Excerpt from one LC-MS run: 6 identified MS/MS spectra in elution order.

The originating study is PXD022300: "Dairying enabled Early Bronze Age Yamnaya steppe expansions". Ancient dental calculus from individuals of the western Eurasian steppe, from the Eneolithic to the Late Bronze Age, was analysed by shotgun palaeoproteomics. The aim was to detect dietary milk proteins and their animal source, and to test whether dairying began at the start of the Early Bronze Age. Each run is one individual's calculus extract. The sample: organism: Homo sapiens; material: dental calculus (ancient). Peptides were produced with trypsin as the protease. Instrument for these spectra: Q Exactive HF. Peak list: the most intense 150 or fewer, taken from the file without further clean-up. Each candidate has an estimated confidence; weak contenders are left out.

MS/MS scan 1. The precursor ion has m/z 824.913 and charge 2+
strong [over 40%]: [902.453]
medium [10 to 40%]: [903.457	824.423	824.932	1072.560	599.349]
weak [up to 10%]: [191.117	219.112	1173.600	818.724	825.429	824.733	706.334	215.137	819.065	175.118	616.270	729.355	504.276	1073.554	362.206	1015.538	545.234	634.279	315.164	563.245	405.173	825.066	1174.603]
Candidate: AFADATGIPVSDTQAGK - 0.99
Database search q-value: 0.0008
Residues whose order the peaks leave open: A1-F2, A3-D4, P9-V10, S11-D12, T13-K17
Peak annotations: 191.117 a2, 219.112 b2, 405.173 b4, 504.276 y5, 616.270 b7-18, 634.279 b7, 706.334 y7, 729.355 b8-18, 902.453 y9, 903.457 y9 M+1, 1015.538 y10, 1072.560 y11, 1073.554 y11 M+1, 1173.600 y12, 1174.603 y12 M+1

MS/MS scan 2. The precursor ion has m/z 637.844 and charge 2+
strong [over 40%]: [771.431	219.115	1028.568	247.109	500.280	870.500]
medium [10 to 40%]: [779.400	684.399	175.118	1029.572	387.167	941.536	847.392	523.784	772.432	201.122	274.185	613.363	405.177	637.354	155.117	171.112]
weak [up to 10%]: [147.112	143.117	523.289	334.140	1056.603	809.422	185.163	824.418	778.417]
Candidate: M[Oxidation]VSAVSAIPEVR - 0.99
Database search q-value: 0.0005
Residues whose order the peaks leave open: M1-V2, P9-E10
Peak annotations: 143.117 internal-AV-28, 171.112 internal-AV, 175.118 y1, 219.115 a2, 247.109 b2, 274.185 y2, 334.140 b3, 387.167 b4-18, 405.177 b4, 500.280 y4, 613.363 y5, 684.399 y6, 771.431 y7, 772.432 y7 M+1, 870.500 y8, 941.536 y9, 1028.568 y10, 1029.572 y10 M+1

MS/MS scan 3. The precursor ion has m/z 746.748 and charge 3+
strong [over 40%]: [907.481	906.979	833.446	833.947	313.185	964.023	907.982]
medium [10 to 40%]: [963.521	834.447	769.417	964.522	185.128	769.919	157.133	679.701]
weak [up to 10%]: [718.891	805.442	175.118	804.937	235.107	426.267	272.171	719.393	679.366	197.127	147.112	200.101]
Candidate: LAQLFGATATESEARPLPLPR - 0.90
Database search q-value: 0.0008
Residues whose order the peaks leave open: L1-A2, A9-L19
Peak annotations: 157.133 a2, 175.118 y1, 185.128 b2, 200.101 internal-AQ, 272.171 y2, 313.185 b3, 426.267 b4, 718.891 y13^2+, 719.393 y13^2+ M+1, 769.417 y14^2+, 769.919 y14^2+ M+1, 804.937 y15^2+, 805.442 y15^2+ M+1, 833.446 y16^2+, 833.947 y16^2+ M+1, 834.447 y16^2+ M+2, 906.979 y17^2+, 907.481 y17^2+ M+1, 907.982 y17^2+ M+2, 963.521 y18^2+, 964.023 y18^2+ M+1, 964.522 y18^2+ M+2

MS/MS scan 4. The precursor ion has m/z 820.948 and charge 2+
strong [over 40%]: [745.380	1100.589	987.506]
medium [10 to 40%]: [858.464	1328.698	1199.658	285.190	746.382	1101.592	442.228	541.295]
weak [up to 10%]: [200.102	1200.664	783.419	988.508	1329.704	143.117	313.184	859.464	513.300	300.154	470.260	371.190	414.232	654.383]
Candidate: AAGIEVLEIPSSELGR - 0.90
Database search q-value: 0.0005
Residues whose order the peaks leave open: A1-G3, P10-R16
Peak annotations: 200.102 b3, 285.190 a4, 300.154 internal-GIE, 313.184 b4, 371.190 internal-AGIE, 414.232 a5, 442.228 b5, 513.300 a6, 541.295 b6, 654.383 b7, 745.380 y7, 746.382 y7 M+1, 783.419 b8, 858.464 y8, 859.464 y8 M+1, 987.506 y9, 988.508 y9 M+1, 1100.589 y10, 1101.592 y10 M+1, 1199.658 y11, 1200.664 y11 M+1, 1328.698 y12, 1329.704 y12 M+1

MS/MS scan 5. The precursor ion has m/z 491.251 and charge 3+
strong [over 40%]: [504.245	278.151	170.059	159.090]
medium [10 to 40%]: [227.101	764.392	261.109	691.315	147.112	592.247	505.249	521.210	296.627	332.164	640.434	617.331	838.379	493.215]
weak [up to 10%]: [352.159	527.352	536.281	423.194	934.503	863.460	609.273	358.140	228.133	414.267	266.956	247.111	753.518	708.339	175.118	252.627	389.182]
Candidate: WDVHAVFLPEMK - 0.99
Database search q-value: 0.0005
Residues whose order the peaks leave open: W1-V3, P9-E10
Peak annotations: 147.112 y1, 159.090 imm. W, 227.101 internal-PE, 252.627 y4^2+, 278.151 y2, 352.159 internal-DVH, 358.140 internal-PEM, 389.182 y3-18, 423.194 internal-DVHA, 504.245 y4, 505.249 y4 M+1, 536.281 y9^2+, 609.273 b5, 617.331 y5, 708.339 b6, 764.392 y6, 863.460 y7, 934.503 y8

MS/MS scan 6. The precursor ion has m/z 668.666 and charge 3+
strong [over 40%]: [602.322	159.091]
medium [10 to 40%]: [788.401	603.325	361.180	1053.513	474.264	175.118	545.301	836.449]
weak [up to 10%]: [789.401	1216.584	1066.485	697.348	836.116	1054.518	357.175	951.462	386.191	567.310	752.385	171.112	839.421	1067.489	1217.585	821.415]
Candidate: IGADPLGGASVDYWGAIGER - 0.99
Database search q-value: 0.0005
Residues whose order the peaks leave open: I1-G2, A3-D4, P5-L6, G7-A9, G18-E19
Peak annotations: 159.091 imm. W, 171.112 b2, 175.118 y1, 357.175 b4, 361.180 y3, 386.191 y7-17^2+, 474.264 y4, 545.301 y5, 567.310 b6, 602.322 y6, 603.325 y6 M+1, 752.385 b9, 788.401 y7, 789.401 y7 M+1, 821.415 b10-18, 839.421 b10, 951.462 y8, 1053.513 b12, 1054.518 b12 M+1, 1066.485 y9, 1067.489 y9 M+1, 1216.584 b13, 1217.585 b13 M+1